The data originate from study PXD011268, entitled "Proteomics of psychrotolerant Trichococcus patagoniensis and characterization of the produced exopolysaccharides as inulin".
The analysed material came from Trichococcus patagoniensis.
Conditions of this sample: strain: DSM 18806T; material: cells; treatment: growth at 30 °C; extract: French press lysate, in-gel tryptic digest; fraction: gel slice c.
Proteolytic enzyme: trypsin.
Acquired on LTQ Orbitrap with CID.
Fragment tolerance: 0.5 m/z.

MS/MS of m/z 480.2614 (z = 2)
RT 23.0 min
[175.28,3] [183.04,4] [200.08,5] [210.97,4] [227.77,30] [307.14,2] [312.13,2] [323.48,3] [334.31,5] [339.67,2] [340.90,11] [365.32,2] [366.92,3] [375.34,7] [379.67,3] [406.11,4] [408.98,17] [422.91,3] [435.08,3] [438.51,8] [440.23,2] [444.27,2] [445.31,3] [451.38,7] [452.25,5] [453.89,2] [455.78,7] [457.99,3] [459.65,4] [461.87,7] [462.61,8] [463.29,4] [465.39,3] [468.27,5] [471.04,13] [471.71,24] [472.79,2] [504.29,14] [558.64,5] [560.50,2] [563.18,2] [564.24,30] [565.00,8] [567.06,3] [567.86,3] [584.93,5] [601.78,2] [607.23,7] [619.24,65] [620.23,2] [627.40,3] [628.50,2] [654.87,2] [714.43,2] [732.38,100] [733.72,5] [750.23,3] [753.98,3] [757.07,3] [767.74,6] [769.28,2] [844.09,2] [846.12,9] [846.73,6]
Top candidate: INIDESIR
P(correct): 99%
Modified residues: none
Formula: C40H70N12O15
Calculated mass: 958.5084 Da
Precursor error: -0.1 ppm
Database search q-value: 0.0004
Protein match: Ribose-phosphate pyrophosphokinase (prs, A0A2T5IPA8)
Position in protein: 48-55
Protein's organism: Trichococcus patagoniensis
Precursor neutral mass: 958.508 Da
Stretches of unproven order: E5-R8
Fragment annotation:
[175.28,3](n/a) [183.04,4](n/a) [200.08,5](a2) [210.97,4](b2-17) [227.77,30](b2) [307.14,2](n/a) [312.13,2](n/a) [323.48,3](n/a) [334.31,5](n/a) [339.67,2](n/a) [340.90,11](b3) [365.32,2](n/a) [366.92,3](n/a) [375.34,7](n/a) [379.67,3](n/a) [406.11,4](n/a) [408.98,17](n/a) [422.91,3](n/a) [435.08,3](n/a) [438.51,8](n/a) [440.23,2](n/a) [444.27,2](n/a) [445.31,3](n/a) [451.38,7](n/a) [452.25,5](n/a) [453.89,2](n/a) [455.78,7](n/a) [457.99,3](n/a) [459.65,4](n/a) [461.87,7](n/a) [462.61,8](n/a) [463.29,4](n/a) [465.39,3](n/a) [468.27,5](n/a) [471.04,13](precursor-18^2+) [471.71,24](n/a) [472.79,2](n/a) [504.29,14](y4) [558.64,5](n/a) [560.50,2](n/a) [563.18,2](n/a) [564.24,30](n/a) [565.00,8](n/a) [567.06,3](b5-18) [567.86,3](n/a) [584.93,5](n/a) [601.78,2](n/a) [607.23,7](n/a) [619.24,65](y5) [620.23,2](y5 isotope) [627.40,3](n/a) [628.50,2](n/a) [654.87,2](n/a) [714.43,2](n/a) [732.38,100](y6) [733.72,5](n/a) [750.23,3](n/a) [753.98,3](n/a) [757.07,3](n/a) [767.74,6](n/a) [769.28,2](n/a) [844.09,2](n/a) [846.12,9](y7) [846.73,6](n/a)